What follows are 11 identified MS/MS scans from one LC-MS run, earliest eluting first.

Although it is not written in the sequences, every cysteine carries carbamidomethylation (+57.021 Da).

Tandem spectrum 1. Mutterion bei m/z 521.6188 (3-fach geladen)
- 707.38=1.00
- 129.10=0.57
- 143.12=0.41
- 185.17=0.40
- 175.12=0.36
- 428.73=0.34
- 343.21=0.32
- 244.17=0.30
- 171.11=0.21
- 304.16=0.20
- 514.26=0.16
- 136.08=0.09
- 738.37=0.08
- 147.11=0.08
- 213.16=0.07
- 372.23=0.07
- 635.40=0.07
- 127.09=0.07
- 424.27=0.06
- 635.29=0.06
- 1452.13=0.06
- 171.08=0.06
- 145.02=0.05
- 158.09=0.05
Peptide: GPLRPADLREDAPR
Confidence: high
Peak labels: a2 = 127.09; y1-NH3 = 158.09; y1 = 175.12; y3 = 343.21; b4 = 424.27; y7²⁺ = 428.73; int(DLRE) = 514.26; b7 = 707.38

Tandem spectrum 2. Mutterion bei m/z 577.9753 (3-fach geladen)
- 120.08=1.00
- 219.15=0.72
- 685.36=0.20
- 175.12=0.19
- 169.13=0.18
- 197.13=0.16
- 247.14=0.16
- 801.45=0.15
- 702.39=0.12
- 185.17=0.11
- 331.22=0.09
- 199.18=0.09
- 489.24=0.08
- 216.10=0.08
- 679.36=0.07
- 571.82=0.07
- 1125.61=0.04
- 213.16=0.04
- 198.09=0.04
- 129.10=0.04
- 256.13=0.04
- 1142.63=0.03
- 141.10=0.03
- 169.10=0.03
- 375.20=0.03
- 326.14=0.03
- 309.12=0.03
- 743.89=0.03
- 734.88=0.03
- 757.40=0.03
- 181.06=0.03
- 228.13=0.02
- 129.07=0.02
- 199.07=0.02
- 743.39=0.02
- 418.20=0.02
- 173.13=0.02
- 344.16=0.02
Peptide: FVQSQPASIIGSGERR
Confidence: high
Peak labels: Imm-F = 120.08; int(PA-CO) = 141.10; int(PA) = 169.10; y1 = 175.12; int(QS-H2O) = 198.09; int(QS) = 216.10; a2 = 219.15; int(VQ) = 228.13; b2 = 247.14; int(PAS) = 256.13; int(QSQ-H2O) = 326.14; y2 = 331.22; int(QSQ) = 344.16; b3 = 375.20; y11²⁺ = 571.82; y13²⁺ = 679.36; y14-NH3²⁺ = 734.88; y14²⁺ = 743.39; y14²⁺ isotope = 743.89; y7-NH3 = 757.40; y11 = 1142.63

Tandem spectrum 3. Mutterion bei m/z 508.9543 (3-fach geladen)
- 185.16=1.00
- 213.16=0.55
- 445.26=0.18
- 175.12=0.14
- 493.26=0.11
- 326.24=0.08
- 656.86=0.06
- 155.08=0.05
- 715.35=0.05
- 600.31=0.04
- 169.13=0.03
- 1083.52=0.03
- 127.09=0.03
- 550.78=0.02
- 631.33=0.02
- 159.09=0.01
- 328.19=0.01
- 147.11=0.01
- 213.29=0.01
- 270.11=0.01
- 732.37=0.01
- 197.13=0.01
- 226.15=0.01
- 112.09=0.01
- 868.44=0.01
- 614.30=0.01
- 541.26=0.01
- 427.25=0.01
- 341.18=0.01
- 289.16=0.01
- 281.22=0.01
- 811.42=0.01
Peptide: IVLVDGPVTADGGRR
Confidence: very high
Peak labels: Imm-R-NH3 = 112.09; int(GP-CO) = 127.09; int(GP) = 155.08; int(PV-CO) = 169.13; y1 = 175.12; a2 = 185.16; int(PV) = 197.13; b2 = 213.16; int(DGP) = 270.11; b3 = 326.24; int(LVD) = 328.19; y4-H2O = 427.25; y4 = 445.26; y10²⁺ = 493.26; int(PVTADG) = 541.26; y11²⁺ = 550.78; y12²⁺ = 600.31; y6-NH3 = 614.30; y6 = 631.33; y13²⁺ = 656.86; y7-NH3 = 715.35; y7 = 732.37; y11-NH3 = 1083.52

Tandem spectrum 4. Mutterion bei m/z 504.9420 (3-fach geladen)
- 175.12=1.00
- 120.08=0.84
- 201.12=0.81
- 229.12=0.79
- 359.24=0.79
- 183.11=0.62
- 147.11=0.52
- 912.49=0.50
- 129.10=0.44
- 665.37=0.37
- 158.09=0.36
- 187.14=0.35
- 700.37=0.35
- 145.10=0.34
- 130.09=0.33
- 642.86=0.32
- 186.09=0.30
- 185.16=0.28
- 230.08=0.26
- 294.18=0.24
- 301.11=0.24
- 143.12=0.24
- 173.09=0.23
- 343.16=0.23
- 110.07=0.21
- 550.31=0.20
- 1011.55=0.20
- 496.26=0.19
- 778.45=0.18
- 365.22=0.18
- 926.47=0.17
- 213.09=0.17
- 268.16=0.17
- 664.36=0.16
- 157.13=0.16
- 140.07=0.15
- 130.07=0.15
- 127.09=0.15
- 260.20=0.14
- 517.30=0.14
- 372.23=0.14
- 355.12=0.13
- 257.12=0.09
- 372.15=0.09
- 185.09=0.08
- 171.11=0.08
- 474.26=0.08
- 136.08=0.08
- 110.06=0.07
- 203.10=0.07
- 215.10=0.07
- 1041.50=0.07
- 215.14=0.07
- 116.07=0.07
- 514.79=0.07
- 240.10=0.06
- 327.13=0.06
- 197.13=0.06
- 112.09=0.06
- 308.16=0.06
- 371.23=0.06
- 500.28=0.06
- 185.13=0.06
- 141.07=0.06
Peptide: LDNAAVGELRDLAR
Confidence: very high
Peak labels: Imm-R-NH3 = 112.09; y1-NH3 = 158.09; y1 = 175.12; a2 = 201.12; b2 = 229.12; int(NAA) = 257.12; int(DNA) = 301.11; b3 = 343.16; y3 = 359.24; int(DNAA) = 372.15; y6²⁺ = 372.23; y4 = 474.26; y9²⁺ = 514.79; y10²⁺ = 550.31; y12²⁺ = 642.86; y13²⁺ = 700.37; y8-NH3 = 912.49; y9-NH3 = 1011.55

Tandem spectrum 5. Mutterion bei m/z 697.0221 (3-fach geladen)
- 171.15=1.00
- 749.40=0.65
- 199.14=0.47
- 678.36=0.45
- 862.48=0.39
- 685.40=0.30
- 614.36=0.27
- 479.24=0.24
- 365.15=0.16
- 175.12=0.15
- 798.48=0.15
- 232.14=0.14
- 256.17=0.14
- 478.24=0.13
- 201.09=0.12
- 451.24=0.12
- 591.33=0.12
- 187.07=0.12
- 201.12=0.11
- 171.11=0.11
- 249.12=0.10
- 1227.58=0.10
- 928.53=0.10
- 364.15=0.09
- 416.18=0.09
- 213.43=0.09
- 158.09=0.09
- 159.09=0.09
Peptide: VVGEASPTATNAELASLM[+15.9949]VGR
Confidence: high
Peak labels: y1-NH3 = 158.09; a2 = 171.15; y1 = 175.12; int(GE) = 187.07; b2 = 199.14; int(EA) = 201.09; int(SL) = 201.12; y2 = 232.14; b3 = 256.17; int(TNAE) = 416.18; y4 = 478.24; y5 = 591.33; y6-CH4SO = 614.36; y6 = 678.36; y7-CH4SO = 685.40; y7 = 749.40; y8-CH4SO = 798.48; y8 = 862.48; b13 = 1227.58

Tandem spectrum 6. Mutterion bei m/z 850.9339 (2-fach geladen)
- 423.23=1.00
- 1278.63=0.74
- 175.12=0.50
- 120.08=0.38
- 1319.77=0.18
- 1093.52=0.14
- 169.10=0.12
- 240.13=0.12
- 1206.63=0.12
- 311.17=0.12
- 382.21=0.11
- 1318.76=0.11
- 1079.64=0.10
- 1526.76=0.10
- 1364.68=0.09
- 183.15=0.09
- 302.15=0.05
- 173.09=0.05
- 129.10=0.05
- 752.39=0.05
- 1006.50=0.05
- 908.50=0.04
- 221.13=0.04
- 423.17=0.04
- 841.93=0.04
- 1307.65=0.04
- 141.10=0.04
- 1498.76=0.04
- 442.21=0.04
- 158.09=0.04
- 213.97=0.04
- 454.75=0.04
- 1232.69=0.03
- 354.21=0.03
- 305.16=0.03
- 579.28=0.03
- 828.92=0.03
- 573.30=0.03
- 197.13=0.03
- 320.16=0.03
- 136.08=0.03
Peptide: ATFGTLSDRLTDTFR
Confidence: high
Peak labels: Imm-F = 120.08; y1-NH3 = 158.09; b2 = 173.09; y1 = 175.12; b3-H2O = 302.15; y2-NH3 = 305.16; b3 = 320.16; y3 = 423.23; y7²⁺ = 454.75; b6-H2O = 573.30; y6 = 752.39; precursor-H2O²⁺ = 841.93; y7 = 908.50; y8-NH3 = 1006.50; y9-NH3 = 1093.52; b12 = 1278.63; y11-NH3 = 1307.65; y12-NH3 = 1364.68; a14 = 1498.76; b14 = 1526.76

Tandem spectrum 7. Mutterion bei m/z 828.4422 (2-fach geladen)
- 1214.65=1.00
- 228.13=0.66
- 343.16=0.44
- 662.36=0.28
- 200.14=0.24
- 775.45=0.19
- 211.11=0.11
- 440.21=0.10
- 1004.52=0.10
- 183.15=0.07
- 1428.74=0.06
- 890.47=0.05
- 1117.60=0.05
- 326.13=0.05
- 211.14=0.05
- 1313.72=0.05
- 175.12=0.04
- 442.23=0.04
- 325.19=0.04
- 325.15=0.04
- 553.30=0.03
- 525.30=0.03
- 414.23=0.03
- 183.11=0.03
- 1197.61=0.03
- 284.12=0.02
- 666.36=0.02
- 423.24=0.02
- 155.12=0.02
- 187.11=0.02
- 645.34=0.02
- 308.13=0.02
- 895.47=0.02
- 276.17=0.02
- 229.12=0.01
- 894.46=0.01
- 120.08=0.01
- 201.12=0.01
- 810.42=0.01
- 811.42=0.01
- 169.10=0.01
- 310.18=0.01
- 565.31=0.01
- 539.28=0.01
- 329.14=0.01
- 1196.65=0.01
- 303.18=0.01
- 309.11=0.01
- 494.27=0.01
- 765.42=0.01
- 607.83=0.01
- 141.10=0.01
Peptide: NLDVPLNDIPAAFTR
Confidence: very high
Peak labels: Imm-F = 120.08; int(PA-CO) = 141.10; int(PA) = 169.10; y1 = 175.12; int(PL-CO) = 183.15; a2 = 200.14; int(LD-CO) = 201.12; b2-NH3 = 211.11; int(PL) = 211.14; b2 = 228.13; int(LD) = 229.12; y2 = 276.17; b3-H2O = 325.15; int(PLN) = 325.19; b3-NH3 = 326.13; b3 = 343.16; a4 = 414.23; int(PLND) = 440.21; b4 = 442.23; y4 = 494.27; b5 = 539.28; int(PLNDI) = 553.30; y5 = 565.31; y11²⁺ = 607.83; y6-NH3 = 645.34; y6 = 662.36; y7 = 775.45; y8 = 890.47; y9 = 1004.52; y10 = 1117.60; y11-H2O = 1196.65; y11-NH3 = 1197.61; y11 = 1214.65; y12 = 1313.72; y13 = 1428.74

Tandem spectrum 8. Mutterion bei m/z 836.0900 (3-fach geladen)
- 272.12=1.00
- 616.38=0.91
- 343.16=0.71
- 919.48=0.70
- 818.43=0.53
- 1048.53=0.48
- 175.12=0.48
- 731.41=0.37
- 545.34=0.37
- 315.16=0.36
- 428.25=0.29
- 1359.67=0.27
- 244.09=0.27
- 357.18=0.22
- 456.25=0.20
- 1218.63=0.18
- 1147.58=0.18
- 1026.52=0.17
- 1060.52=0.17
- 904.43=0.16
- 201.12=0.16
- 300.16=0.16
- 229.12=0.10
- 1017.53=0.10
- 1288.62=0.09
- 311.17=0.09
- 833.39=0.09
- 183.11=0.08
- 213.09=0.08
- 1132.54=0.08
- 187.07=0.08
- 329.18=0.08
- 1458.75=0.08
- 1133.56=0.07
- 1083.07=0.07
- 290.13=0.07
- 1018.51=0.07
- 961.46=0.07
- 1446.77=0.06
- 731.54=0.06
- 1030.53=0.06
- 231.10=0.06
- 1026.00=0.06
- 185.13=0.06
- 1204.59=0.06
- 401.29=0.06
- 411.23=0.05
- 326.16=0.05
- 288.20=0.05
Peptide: VGDAIDFWRVEAVETSDAGSLLR
Confidence: very high
Peak labels: y1 = 175.12; int(SL-H2O) = 183.11; int(AI) = 185.13; int(DA) = 187.07; int(SL) = 201.12; int(ET-H2O) = 213.09; int(ID) = 229.12; int(ET) = 231.10; int(GDA) = 244.09; b3 = 272.12; y2 = 288.20; int(DAI) = 300.16; a4 = 315.16; int(AGSL) = 329.18; b4 = 343.16; int(GDAI) = 357.18; y3 = 401.29; a5 = 428.25; b5 = 456.25; y5 = 545.34; y6 = 616.38; y7 = 731.41; y8 = 818.43; b8 = 904.43; y9 = 919.48; y18²⁺ = 1026.00; y10-H2O = 1030.53; y10 = 1048.53; b9 = 1060.52; y11 = 1147.58; y12 = 1218.63; b11 = 1288.62; b12 = 1359.67; b13 = 1458.75

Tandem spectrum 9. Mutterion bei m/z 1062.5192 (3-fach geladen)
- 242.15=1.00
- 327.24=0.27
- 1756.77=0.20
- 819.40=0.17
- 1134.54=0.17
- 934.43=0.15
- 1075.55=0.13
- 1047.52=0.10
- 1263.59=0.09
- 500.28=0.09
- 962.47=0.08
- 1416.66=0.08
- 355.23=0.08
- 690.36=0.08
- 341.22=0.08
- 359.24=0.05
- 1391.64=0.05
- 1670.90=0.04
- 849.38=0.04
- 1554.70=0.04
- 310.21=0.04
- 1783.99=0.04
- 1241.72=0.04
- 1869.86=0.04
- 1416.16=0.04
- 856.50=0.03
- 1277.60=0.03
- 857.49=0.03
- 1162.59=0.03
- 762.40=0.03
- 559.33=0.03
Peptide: LGALPLSGDNGAHLISDYQESLDEMAEAIR
Confidence: high
Peak labels: b3 = 242.15; a4 = 327.24; b4 = 355.23; y3 = 359.24; y6 = 690.36; y7 = 819.40; y8 = 934.43; y9 = 1047.52; y10 = 1134.54; y11 = 1263.59; y12 = 1391.64; y26²⁺ = 1416.16; y26²⁺ isotope = 1416.66; y13 = 1554.70; y15 = 1756.77; y16 = 1869.86

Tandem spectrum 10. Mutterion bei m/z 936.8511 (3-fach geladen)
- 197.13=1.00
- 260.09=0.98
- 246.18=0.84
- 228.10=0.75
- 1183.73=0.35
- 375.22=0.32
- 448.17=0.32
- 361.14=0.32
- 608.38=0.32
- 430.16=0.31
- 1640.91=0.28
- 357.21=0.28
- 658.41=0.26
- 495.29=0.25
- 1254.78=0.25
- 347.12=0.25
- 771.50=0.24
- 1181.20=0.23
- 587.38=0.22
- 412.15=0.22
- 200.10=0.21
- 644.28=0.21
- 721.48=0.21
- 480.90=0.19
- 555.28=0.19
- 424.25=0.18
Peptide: TSGDSPVVQALIDAAEAGKQVLALVEVK
Confidence: high
Peak labels: int(PV) = 197.13; int(QA) = 200.10; b3-H2O = 228.10; y2 = 246.18; int(SGD) = 260.09; int(SGDS) = 347.12; y3-H2O = 357.21; b4 = 361.14; y3 = 375.22; int(PVVQ) = 424.25; b5-H2O = 430.16; b5 = 448.17; int(PVVQA) = 495.29; y5 = 587.38; int(PVVQAL) = 608.38; b7 = 644.28; y6 = 658.41; y7 = 771.50; y23²⁺ = 1181.20; y11 = 1183.73; y12 = 1254.78; y16 = 1640.91

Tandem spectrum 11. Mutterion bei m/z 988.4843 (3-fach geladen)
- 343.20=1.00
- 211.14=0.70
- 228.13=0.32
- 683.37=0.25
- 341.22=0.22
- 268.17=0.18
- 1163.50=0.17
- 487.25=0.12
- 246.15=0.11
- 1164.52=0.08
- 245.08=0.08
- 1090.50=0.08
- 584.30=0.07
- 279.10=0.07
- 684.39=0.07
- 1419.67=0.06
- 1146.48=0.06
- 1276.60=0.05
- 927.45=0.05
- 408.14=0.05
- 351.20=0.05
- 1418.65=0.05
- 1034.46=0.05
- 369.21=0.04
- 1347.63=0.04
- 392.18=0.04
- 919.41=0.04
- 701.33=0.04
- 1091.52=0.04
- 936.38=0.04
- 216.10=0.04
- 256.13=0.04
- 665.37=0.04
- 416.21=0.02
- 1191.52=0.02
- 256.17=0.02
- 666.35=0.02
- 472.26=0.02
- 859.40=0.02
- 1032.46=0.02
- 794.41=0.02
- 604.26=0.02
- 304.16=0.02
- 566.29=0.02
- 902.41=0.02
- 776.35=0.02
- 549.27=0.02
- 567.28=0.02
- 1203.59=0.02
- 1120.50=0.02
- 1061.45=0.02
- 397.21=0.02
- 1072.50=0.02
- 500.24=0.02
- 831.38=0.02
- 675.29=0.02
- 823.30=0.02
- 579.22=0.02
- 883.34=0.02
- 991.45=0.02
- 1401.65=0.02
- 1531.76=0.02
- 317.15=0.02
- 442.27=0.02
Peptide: NIIMNDFADEIAAIYDEPVATTNVPIGG
Confidence: high
Peak labels: int(PI) = 211.14; int(TN) = 216.10; b2 = 228.13; int(DE) = 245.08; y3 = 246.15; int(IAA) = 256.17; int(PVA) = 268.17; int(YD) = 279.10; int(TTN) = 317.15; b3 = 341.22; y4 = 343.20; int(PVAT) = 369.21; int(IYD) = 392.18; int(EPVA) = 397.21; int(YDE) = 408.14; int(TTNV) = 416.21; y5 = 442.27; b4 = 472.26; int(PVATTN) = 584.30; b6 = 701.33; b7-NH3 = 831.38; b8-NH3 = 902.41; b9 = 1034.46; b10-NH3 = 1146.48; b10 = 1163.50; b11 = 1276.60; b12 = 1347.63; b13-NH3 = 1401.65; b13 = 1418.65; b14 = 1531.76

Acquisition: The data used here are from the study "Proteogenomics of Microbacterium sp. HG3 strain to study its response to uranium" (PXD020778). Sample from Microbacterium sp. The study examines the proteome of Microbacterium sp. HG3 exposed to 10 µM uranyl nitrate compared with unexposed control cultures. Samples were taken 30 min, 4 h and 24 h after exposure, and spectra were searched against a protein database derived from the strain's complete genome. Cleavage enzyme: trypsin. The mass spectrometer was Q Exactive HF.